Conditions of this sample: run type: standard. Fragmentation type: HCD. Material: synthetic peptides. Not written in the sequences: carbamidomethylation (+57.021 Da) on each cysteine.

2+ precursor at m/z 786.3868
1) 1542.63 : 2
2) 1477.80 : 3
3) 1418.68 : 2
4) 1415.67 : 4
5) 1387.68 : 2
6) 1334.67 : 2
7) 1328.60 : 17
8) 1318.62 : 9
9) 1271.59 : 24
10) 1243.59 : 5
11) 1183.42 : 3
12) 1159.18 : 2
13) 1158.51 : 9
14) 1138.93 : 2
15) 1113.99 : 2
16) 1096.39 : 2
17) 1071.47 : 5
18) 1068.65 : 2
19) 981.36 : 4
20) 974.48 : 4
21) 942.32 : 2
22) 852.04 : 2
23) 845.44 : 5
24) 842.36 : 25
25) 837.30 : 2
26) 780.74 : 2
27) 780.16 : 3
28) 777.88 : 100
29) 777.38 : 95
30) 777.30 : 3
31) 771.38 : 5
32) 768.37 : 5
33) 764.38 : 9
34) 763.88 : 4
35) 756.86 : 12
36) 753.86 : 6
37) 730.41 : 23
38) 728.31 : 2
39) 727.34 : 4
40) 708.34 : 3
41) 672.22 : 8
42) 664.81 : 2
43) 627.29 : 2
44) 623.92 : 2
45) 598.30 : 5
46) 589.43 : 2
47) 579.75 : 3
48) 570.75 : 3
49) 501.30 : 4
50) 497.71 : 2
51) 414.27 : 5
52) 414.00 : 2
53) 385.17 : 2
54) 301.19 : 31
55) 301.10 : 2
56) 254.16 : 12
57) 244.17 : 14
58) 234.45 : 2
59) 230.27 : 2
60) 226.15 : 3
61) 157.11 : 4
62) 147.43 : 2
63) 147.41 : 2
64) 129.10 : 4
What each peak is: y1-H2O at 129.10 | y2-H2O at 226.15 | y2 at 244.17 | b2 at 254.16 | y3 at 301.19 | y4 at 414.27 | y5 at 501.30 | b10-H2O 2+ at 570.75 | b10 2+ at 579.75 | b5 at 598.30 | b11-H2O 2+ at 627.29 | b12 2+ at 664.81 | y13 2+ at 708.34 | b6 at 727.34 | y7 at 730.41 | parent-H2O 2+ at 777.38 | parent-NH3 2+ at 777.88 | b7 at 842.36 | y8 at 845.44 | y9 at 974.48 | b9 at 1071.47 | b10 at 1158.51 | a11 at 1243.59 | b11 at 1271.59 | y12 at 1318.62 | b12 at 1328.60 | y13 at 1415.67
Candidate peptides:
1) RPSQEEDTQSIGPK (confidence 0.99)
Modifications: none
Precursor mass error: +0.2 ppm
Bonds covered: 9 of 13
Precursor neutral mass: 1570.759 Da